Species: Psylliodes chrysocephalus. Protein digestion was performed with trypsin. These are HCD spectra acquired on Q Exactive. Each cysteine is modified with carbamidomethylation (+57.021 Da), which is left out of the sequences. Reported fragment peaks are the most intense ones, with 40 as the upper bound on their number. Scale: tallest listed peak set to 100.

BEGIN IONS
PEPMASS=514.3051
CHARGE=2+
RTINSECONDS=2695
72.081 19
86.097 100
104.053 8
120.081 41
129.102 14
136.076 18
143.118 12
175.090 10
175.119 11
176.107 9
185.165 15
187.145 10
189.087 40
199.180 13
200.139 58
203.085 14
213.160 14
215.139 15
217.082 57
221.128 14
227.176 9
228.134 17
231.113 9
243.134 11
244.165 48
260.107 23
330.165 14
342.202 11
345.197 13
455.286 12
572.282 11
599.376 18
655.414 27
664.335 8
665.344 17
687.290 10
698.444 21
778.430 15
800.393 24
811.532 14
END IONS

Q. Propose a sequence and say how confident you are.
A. SEIVLEIPK [high]

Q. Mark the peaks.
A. 72.081: V immonium, 86.097: L/I immonium, 129.102: y1-H2O, 185.165: internal IV-CO, 189.087: a2, 213.160: internal IV, 215.139: internal EI-CO, 217.082: b2, 243.134: internal EI, 244.165: y2, 330.165: b3, 342.202: internal EIV, 455.286: internal EIVL, 599.376: y5, 698.444: y6, 811.532: y7

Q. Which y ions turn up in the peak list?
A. y2, y5, y6 and y7.